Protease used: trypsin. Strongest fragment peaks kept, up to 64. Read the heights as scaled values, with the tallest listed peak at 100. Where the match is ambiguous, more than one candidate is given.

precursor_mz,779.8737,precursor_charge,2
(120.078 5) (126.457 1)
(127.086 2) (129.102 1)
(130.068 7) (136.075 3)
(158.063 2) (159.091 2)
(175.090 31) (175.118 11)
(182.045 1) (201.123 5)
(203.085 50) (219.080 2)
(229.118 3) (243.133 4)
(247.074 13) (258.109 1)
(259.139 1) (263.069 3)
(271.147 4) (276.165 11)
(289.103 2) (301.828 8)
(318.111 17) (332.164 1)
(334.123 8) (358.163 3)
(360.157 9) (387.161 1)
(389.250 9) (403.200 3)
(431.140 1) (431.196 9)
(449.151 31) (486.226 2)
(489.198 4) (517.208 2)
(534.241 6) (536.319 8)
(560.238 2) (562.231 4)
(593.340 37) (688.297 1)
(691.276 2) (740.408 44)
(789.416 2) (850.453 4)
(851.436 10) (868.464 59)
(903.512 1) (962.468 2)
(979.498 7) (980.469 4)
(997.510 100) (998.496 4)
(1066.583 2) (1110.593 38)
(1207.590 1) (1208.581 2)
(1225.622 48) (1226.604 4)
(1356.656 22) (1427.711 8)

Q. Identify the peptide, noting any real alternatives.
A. MAMDIEQFGFITR
Assignment confidence: near certain, 99%
Other contenders: n/a

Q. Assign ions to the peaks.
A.
120.078	imm(F)
175.090	a2
175.118	y1
201.123	internal DI-CO
203.085	b2
219.080	internal MD-CO
229.118	internal DI
243.133	internal IE
247.074	internal MD
258.109	internal EQ
259.139	y2-NH3
276.165	y2
318.111	internal AMD
334.123	b3
358.163	internal DIE
360.157	internal MDI
389.250	y3
431.140	b4-H2O
431.196	internal AMDI
449.151	b4
489.198	internal MDIE
534.241	a5
536.319	y4
562.231	b5
593.340	y5
691.276	b6
740.408	y6
850.453	y7-H2O
851.436	y7-NH3
868.464	y7
979.498	y8-H2O
980.469	y8-NH3
997.510	y8
1110.593	y9
1208.581	y10-NH3
1225.622	y10
1356.656	y11
1427.711	y12

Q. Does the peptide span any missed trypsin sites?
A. None.

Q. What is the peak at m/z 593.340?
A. That's y5 at m/z 593.340, in other words the last 5 residues (GFITR), charge 1+.

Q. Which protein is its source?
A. AB hydrolase-1 domain-containing protein (SMACR_00373, A0A8S8ZJ94), residues 284 to 296.